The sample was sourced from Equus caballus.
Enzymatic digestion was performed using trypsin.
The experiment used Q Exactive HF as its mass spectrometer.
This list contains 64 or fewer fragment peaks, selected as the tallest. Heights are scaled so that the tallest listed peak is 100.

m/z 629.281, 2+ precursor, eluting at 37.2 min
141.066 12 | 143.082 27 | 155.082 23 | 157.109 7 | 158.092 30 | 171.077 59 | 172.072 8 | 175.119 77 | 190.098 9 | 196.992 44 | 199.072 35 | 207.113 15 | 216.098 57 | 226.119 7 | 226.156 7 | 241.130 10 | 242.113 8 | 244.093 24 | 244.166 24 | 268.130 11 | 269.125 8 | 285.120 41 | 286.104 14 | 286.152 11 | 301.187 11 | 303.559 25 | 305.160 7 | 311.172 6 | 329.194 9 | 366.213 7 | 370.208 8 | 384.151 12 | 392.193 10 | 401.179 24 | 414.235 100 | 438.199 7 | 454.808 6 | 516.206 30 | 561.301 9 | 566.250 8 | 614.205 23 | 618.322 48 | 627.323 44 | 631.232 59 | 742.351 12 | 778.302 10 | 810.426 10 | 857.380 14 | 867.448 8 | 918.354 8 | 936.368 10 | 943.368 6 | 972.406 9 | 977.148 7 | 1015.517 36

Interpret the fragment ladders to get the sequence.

The precursor at m/z 629.281 with charge 2+ has a neutral mass of 1256.547 Da.

Reading the y ions from the C-terminus, with water plus a proton (19.018) as the start:
y1 175.119: +156.101 = R
y 627.323: +452.204 = a gap (residues unknown)
y 742.351: +115.028 = D
y 857.380: +115.029 = D
y 972.406: +115.026 = a mass that would fit D
From the last y ion up to MH+: 285.15 = perhaps E + R, or V + W (order unknown)

b series read N-terminus first; origin at a proton (1.007):
b2 286.152: +285.145 = perhaps E + R, or V + W (order unknown)
b3 401.179: +115.027 = a mass that would fit D
b4 516.206: +115.027 = D
b5 631.232: +115.026 = D
b6 778.302: +147.070 = F
b8 936.368: +158.066 = perhaps A + S, or G + T (order unknown)
Beyond the last b ion, up to the whole peptide (MH+, less water): 303.18 = perhaps F + R (order unknown)

Joining the ladders at b 936.368 and y 175.119: 147.07 = F

Putting the steps together: [285.145 Da][115.027 Da]DDF[158.066 Da]FR. This is not a full sequence.

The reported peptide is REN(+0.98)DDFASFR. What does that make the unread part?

- RE: calculated 285.144, observed 285.145
- N(+0.98): calculated 115.027, observed 115.027
- AS: calculated 158.069, observed 158.066
Peptide mass: 1256.542 Da (calculated).

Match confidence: 99%
Assignments:
ion	m/z
y1	175.119
b5	631.232
y5	627.323
y1-NH3	158.092
b4	516.206
b3	401.179
b5-NH3	614.205
y7	857.380
y6	742.351
b3-NH3	384.151
b2	286.152
b6	778.302
y3-NH3	392.193
b8	936.368
y8	972.406
b8-H2O	918.354
b2-NH3	269.125
y1-H2O	157.109
y2-NH3	305.160